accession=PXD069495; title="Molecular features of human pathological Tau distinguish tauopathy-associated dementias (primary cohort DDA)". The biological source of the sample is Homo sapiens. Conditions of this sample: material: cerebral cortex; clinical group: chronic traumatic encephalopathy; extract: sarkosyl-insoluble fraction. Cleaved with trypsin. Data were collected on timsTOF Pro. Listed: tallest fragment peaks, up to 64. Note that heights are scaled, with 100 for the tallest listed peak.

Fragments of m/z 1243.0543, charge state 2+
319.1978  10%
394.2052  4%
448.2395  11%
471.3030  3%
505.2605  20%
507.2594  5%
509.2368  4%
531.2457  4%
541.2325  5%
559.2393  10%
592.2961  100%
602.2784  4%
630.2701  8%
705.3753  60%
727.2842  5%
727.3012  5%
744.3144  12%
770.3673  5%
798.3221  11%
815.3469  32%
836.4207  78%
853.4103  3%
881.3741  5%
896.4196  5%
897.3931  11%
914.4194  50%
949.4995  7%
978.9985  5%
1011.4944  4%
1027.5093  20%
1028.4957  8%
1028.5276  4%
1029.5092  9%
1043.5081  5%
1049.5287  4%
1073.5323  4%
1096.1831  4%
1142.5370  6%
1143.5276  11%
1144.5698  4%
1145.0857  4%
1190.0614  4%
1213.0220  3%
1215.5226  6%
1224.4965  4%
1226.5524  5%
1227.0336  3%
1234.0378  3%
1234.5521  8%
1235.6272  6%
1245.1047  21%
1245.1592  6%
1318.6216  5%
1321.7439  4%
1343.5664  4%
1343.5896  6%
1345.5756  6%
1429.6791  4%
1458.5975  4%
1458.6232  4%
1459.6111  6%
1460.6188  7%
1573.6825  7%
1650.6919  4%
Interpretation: AEGSDVANAVLDGADC[Trioxidation]IMLSGETAK, good, 90%
Calculated monoisotopic mass: 2484.0996 Da
Precursor mass error: -2.2 ppm
Explained intensity: 73%
Cleavages seen: 15 of 24
Protein match: Pyruvate kinase PKM (PKM, P14618)
Taxon: Homo sapiens
Neutral mass: 2484.094 Da
Fragment matches:
m/z 319.1978: y3
m/z 448.2395: y4
m/z 505.2605: y5
m/z 592.2961: y6
m/z 705.3753: y7
m/z 836.4207: y8
m/z 949.4995: y9
m/z 1215.5226: y11
m/z 1343.5896: y13
m/z 1458.5975: y14
m/z 559.2393: b6
m/z 630.2701: b7
m/z 744.3144: b8
m/z 815.3469: b9
m/z 914.4194: b10
m/z 1027.5093: b11
m/z 1142.5370: b12
m/z 541.2325: b6-H2O
m/z 727.2842: b8-NH3
m/z 798.3221: b9-NH3
m/z 896.4196: b10-H2O
m/z 897.3931: b10-NH3
m/z 602.2784: a7
m/z 1234.0378: precursor-H2O++
m/z 1234.5521: precursor-NH3++
m/z 1459.6111: y14 13C
m/z 1460.6188: y14 13C2